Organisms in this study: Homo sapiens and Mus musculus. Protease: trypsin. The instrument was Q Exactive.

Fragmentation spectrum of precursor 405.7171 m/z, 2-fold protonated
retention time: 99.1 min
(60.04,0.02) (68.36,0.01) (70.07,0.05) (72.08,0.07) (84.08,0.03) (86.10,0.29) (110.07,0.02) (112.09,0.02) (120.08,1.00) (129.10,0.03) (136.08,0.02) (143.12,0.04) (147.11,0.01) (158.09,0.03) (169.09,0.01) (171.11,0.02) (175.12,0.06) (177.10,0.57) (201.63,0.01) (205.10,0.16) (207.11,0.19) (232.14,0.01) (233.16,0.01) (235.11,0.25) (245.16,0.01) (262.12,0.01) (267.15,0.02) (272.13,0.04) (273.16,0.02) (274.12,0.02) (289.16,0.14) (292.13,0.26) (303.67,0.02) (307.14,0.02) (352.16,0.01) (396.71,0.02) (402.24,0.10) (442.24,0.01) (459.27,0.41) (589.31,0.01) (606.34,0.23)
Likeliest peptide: GFFGLGGR
Estimated confidence: 0.99
Lower-ranked matches: none
Formula: C38H55N11O9; Mass error: +1.5 ppm; Intensity explained: 75%; Bond coverage: 6 of 7; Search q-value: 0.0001; Taxon: Homo sapiens; Measured neutral mass: 809.420 Da; Order not fixed by the main ion series: G1-F2
Assigned peaks: F immonium (120.08) | a2 (177.10) | y5 (459.27) | L/I immonium (86.10) | y6 (606.34) | b2 (205.10) | y3 (289.16) | y4 (402.24) | y1 (175.12) | internal GL-28 (143.12) | y3-17 (272.13) | y1-17 (158.09) | y6^2+ (303.67) | precursor-18^2+ (396.71) | internal GL (171.11) | R-17 immonium (112.09) | y5-17 (442.24) | y2 (232.14) | y4^2+ (201.63) | y6-17 (589.31) | b3 (352.16)